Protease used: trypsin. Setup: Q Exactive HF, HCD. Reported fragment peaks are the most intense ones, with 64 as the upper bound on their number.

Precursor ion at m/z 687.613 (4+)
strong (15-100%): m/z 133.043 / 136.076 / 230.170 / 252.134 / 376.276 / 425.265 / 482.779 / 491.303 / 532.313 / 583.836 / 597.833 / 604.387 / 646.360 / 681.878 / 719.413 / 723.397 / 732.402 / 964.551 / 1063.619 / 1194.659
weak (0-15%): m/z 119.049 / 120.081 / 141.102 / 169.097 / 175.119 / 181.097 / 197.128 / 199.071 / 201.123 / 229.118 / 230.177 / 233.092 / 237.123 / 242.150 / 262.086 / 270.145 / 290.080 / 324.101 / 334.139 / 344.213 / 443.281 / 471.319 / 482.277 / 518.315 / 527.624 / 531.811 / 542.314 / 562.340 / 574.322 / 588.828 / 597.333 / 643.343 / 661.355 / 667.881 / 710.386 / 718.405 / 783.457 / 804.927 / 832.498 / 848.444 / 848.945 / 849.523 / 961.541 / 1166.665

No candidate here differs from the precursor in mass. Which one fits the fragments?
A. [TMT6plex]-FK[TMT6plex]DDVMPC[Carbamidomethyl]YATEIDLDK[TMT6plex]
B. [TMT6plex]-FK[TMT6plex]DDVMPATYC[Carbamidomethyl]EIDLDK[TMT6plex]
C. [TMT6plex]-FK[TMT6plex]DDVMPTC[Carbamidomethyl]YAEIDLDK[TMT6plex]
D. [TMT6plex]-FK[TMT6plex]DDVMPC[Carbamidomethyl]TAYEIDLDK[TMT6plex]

B: [TMT6plex]-FK[TMT6plex]DDVMPATYC[Carbamidomethyl]EIDLDK[TMT6plex]. In terms of matched b and y ions, the counts are 15 for A, 17 for B, 15 for C and 15 for D.

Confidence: 0.99
Fragment ions: b6^2 (597.83), b4^2 (482.78), y1 (376.28), y2 (491.30), immonium Y (136.08), y4 (719.41), b8^2 (681.88), b9-H2O^2 (723.40), b5^2 (532.31), whole tag (230.17), y3 (604.39), b6 (1194.66), b3^2 (425.27), b7^2 (646.36), b4 (964.55), int PAT-H2O (252.13), immonium C(cam) (133.04), b9^2 (732.40), b5 (1063.62), int C[Carbamidomethyl]E (290.08), immonium F (120.08), int PA (169.10), y5 (832.50), int PAT (270.15), int ID-CO (201.12), int PA-CO (141.10), int C[Carbamidomethyl]E-CO (262.09), a6 (1166.67), b3 (849.52), int ID (229.12), b6-H2O^2 (588.83), int YC[Carbamidomethyl] (324.10), y6 (961.54), b10-H2O^2 (804.93)